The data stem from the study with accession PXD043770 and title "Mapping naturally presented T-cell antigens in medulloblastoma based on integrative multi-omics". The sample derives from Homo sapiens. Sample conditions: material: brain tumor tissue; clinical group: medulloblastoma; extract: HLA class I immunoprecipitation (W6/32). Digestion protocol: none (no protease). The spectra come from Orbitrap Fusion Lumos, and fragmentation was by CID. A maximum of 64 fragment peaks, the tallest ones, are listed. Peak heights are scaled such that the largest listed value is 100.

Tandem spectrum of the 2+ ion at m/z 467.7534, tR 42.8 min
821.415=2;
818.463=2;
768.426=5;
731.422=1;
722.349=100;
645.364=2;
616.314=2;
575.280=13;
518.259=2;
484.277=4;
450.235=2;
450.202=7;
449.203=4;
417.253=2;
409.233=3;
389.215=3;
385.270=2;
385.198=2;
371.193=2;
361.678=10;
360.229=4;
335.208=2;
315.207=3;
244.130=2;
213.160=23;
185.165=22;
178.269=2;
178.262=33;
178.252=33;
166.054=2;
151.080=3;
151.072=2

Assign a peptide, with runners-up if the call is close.
IVFGEVDR - secure

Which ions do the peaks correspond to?
389.215 [y3]; 518.259 [y4]; 575.280 [y5]; 722.349 [y6]; 361.678 [y6(2+)]; 821.415 [y7]; 213.160 [b2]; 360.229 [b3]; 417.253 [b4]; 645.364 [b6]; 185.165 [a2]

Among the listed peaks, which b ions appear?
b2, b3, b4 and b6.

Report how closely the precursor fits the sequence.
Against the calculated m/z of 467.7533, the error is +0.3 ppm.